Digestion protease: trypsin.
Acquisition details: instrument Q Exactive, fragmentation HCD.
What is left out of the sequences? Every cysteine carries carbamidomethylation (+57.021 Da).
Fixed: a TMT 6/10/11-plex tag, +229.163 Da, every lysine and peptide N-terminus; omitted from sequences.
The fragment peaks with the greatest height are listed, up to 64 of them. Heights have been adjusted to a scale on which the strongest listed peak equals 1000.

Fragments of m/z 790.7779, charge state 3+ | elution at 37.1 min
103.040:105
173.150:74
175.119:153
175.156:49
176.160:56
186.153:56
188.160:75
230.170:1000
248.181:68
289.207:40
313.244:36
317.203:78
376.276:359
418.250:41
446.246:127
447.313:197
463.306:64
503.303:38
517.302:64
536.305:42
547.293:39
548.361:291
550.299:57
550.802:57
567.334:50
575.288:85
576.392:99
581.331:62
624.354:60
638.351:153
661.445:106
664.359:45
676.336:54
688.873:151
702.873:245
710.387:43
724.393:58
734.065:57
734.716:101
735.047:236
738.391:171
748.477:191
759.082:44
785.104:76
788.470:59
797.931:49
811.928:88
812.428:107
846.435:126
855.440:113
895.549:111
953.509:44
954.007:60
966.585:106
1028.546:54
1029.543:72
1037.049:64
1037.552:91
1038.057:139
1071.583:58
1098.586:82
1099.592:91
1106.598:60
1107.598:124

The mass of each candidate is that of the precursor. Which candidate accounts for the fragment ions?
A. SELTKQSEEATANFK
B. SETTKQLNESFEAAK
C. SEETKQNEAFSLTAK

Answer: C

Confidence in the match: high, 99%
Peak labels: cleaved tag at 230.170, a1 at 289.207, b1 at 317.203, y1 at 376.276, a2 at 418.250, b2 at 446.246, y2 at 447.313, b5++ at 517.302, a3 at 547.293, y3 at 548.361, b3 at 575.288, b6++ at 581.331, b7++ at 638.351, y4 at 661.445, b4 at 676.336, b8++ at 702.873, b9++ at 738.391, y5 at 748.477, p-NH3+++ at 785.104, b10++ at 811.928, b10++ 13C at 812.428, b11-H2O++ at 846.435, b11++ at 855.440, y6 at 895.549, b13-H2O++ at 953.509, b13-H2O++ 13C at 954.007, y7 at 966.585